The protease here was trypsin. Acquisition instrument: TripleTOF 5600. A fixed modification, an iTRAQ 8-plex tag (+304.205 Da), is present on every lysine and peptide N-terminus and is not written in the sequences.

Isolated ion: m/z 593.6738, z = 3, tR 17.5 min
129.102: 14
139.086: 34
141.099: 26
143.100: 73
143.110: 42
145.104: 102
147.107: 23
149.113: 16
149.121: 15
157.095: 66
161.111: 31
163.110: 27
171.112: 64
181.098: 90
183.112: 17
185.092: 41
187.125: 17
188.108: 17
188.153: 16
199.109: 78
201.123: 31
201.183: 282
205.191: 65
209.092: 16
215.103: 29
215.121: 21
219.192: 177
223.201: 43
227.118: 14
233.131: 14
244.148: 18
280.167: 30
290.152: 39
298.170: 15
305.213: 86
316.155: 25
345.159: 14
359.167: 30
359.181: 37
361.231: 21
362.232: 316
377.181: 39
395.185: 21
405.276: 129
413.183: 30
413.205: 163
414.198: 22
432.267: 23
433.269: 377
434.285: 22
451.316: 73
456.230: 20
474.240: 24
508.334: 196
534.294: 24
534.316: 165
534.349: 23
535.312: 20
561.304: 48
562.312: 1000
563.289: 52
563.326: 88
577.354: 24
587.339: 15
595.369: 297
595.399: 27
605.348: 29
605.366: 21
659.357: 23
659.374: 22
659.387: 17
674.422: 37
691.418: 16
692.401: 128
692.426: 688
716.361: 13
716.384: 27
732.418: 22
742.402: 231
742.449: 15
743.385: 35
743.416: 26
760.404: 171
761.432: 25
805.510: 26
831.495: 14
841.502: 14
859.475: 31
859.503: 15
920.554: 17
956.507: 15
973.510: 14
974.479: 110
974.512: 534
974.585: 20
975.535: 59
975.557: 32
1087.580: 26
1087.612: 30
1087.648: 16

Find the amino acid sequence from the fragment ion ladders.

The precursor is at m/z 593.6738, its charge is 3+, and its neutral mass is 1778.000 Da.

y ions read from the C-terminal end; the starting point is water plus a proton (19.018):
y1 451.316: +432.298 = K(+304.21)
y2 508.334: +57.018 = G
y3 595.369: +87.035 = S
y4 692.426: +97.057 = P
y5 805.510: +113.084 = L/I
y6 920.554: +115.044 = D
From the final y ion to the full peptide (MH+): 858.45 = a gap (residues unknown)

b ladder (N-terminus first), start = proton (1.007):
b1 362.232: +361.225 = G with the terminal +304.21
b2 433.269: +71.037 = A
b3 562.312: +129.043 = E
b4 659.374: +97.062 = P
b5 760.404: +101.030 = T
b6 859.475: +99.071 = V
b7 974.512: +115.037 = D
b8 1087.580: +113.068 = L/I

With a calculated mass of 1778.004 Da, GAEPTVDLPSGK is the matched peptide. The ladders do not distinguish L from I.

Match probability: 0.99
Annotated peaks: y1 +K at 451.316, y2 +G at 508.334, y3 +S at 595.369, y4 +P at 692.426, y5 +L at 805.510, y6 +D at 920.554, b1 +G at 362.232, b2 +A at 433.269, b3 +E at 562.312, b4 +P at 659.374, b5 +T at 760.404, b6 +V at 859.475, b7 +D at 974.512, b8 +L at 1087.580, y1-NH3 at 434.285, y3-H2O at 577.354, y4-H2O at 674.422, b5-H2O at 742.402, b7-H2O at 956.507, a2 at 405.276, a3 at 534.316, a5 at 732.418, a6 at 831.495, int(PS-CO) at 157.095, int(PT-CO) at 171.112, int(PT-H2O) at 181.098, int(TV-H2O) at 183.112, int(PS) at 185.092, int(PT) at 199.109, int(TV) at 201.123, int(VD) at 215.103, int(PTV-H2O) at 280.167, int(PTV) at 298.170, int(TVD) at 316.155, int(PTVD) at 413.205, whole tag at 305.213, a3 iso1 at 535.312, b5-H2O iso1 at 743.416